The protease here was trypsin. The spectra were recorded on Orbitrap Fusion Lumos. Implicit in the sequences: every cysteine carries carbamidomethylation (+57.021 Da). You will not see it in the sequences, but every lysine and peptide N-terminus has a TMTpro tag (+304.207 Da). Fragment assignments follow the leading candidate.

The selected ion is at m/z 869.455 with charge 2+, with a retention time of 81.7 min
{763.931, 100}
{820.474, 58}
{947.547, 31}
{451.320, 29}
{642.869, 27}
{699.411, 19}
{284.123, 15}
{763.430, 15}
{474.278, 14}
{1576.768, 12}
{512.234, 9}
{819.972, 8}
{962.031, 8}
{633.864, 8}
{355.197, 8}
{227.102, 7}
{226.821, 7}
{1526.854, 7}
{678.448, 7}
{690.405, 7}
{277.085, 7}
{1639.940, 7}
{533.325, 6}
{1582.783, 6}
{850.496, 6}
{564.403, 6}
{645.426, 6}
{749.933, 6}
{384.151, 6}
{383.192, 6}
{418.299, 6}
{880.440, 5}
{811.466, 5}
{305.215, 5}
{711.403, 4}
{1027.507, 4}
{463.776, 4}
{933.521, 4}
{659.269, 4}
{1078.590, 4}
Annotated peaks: {"y1 +K": 451.320, "y3 +ME": 711.403, "b1 +I": 418.299, "b2 +D": 533.325, "b5 +MSE": 880.440, "b6 +F": 1027.507, "intact tag": 305.215}
Sequence: IDMSEFMEK
Match probability: 90%
PTMs: only the fixed ones
Chemical formula: C64[13C]14H126N12[15N]4O23S2
Share of listed intensity explained: 12%
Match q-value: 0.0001